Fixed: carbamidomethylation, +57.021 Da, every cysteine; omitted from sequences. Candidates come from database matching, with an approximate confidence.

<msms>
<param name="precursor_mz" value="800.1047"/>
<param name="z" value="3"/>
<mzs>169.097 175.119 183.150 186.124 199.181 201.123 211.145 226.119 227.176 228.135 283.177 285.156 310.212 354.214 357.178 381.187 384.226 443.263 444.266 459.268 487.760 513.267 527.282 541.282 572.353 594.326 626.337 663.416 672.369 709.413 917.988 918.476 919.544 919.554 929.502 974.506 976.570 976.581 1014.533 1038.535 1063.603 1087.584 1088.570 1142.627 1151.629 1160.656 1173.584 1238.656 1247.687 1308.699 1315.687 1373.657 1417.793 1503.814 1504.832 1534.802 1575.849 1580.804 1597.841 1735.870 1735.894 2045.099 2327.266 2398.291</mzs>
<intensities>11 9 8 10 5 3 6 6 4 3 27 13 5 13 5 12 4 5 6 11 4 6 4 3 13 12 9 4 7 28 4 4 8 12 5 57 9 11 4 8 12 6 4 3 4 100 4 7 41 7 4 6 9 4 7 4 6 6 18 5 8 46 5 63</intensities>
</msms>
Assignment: APGKPIVCASGLSPSGPIHLGNLR
Confidence: almost certain
Formula: C105H176N32O30S; Calculated mass: 2397.2951 Da; Share of listed intensity explained: 68%; Protein match: Lysine--tRNA ligase (lysS, A0ABY3Z3N2); Protein positions: 26-49; Protein's organism: Streptomyces rimosus; Residues whose order the peaks leave open: P5-I6, P17-I18, G21-L23
Ions assigned:
169.097 → b2
175.119 → y1
183.150 → internal PI-CO
186.124 → internal GK
201.123 → internal LS
211.145 → internal PI
226.119 → b3
228.135 → internal NL
283.177 → internal PGK
285.156 → internal LGN
310.212 → internal PIV
354.214 → b4
459.268 → y4
541.282 → internal PIVCA
572.353 → y5
663.416 → b7
709.413 → y6
917.988 → y18²⁺
919.544 → y8
976.570 → y9
1014.533 → y20-NH3²⁺
1038.535 → b11
1063.603 → y10
1151.629 → b12
1160.656 → y11
1238.656 → b13
1247.687 → y12
1417.793 → y14
1504.832 → y15
1575.849 → y16
1735.894 → y17
2045.099 → y20
2327.266 → y23
2398.291 → parent

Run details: Species of origin: Streptomyces rimosus subsp. rimosus. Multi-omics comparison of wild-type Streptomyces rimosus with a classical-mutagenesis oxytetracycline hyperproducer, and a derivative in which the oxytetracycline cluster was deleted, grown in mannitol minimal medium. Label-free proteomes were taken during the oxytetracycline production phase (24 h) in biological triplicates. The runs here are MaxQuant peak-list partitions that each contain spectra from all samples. Recorded for this sample: material: cells. Protein cleavage by trypsin. The spectra were recorded on Q Exactive HF. The software merged each recognised isotope cluster into one peak at charge 1.